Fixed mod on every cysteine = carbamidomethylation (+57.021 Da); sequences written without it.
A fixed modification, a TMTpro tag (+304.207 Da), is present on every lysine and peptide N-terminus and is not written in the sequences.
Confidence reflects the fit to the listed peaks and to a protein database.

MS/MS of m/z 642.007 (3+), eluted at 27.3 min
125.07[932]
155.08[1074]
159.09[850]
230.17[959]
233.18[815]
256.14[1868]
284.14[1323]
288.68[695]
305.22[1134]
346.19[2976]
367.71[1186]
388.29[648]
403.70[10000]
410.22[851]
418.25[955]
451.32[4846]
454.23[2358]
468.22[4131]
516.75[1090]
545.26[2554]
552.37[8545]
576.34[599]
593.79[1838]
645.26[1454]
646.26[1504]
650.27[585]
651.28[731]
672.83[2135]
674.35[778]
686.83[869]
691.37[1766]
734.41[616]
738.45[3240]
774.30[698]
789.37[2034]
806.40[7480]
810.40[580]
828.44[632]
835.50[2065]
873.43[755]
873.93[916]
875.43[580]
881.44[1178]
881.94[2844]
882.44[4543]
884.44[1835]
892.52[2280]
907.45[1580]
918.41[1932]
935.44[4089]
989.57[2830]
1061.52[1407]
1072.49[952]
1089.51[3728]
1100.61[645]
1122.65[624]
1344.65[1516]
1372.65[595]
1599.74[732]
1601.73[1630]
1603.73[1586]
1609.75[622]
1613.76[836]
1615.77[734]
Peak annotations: 451.32 is y1+ +K, 552.37 is y2+ +T, 738.45 is y3+ +W, 835.50 is y4+ +P, 418.25 is y4++, 892.52 is y5+ +G, 989.57 is y6+ +P, 576.34 is b2+ +RD, 288.68 is b2++, 691.37 is b3+ +D, 346.19 is b3++, 806.40 is b4+ +D, 403.70 is b4++, 935.44 is b5+ +E, 468.22 is b5++, 516.75 is b6++ +P, 1089.51 is b7+ +G, 545.26 is b7++, 593.79 is b8++ +P, 1372.65 is b9+ +W, 686.83 is b9++, 1100.61 is y7-H2O+, 674.35 is b3-NH3+, 789.37 is b4-NH3+, 918.41 is b5-NH3+, 1072.49 is b7-NH3+, 907.45 is a5+, 1061.52 is a7+, 1344.65 is a9+, 155.08 is int. PG, 256.14 is int. PW-CO, 284.14 is int. PW, 159.09 is W immonium, 305.22 is intact tag
Interpretation: RDDDEPGPWTK
Reliability: firm
Alternatives: none close
Modified residues: only the fixed ones
Elemental formula: C72[13C]14H132N18[15N]4O27
Calculated mass: 1922.9983 Da
From protein: E3 ubiquitin-protein ligase UHRF1 (UHRF1, Q96T88)
Protein positions: 582-592
Neutral mass: 1922.999 Da

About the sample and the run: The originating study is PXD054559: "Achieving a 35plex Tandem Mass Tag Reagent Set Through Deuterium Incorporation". Biological source: Homo sapiens. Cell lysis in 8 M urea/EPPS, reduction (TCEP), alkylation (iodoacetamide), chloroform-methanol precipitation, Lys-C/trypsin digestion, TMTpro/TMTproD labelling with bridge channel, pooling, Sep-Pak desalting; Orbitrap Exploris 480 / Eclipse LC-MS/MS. The sample: material: cells. Proteolytic enzyme: trypsin. Ions fragmented via HCD.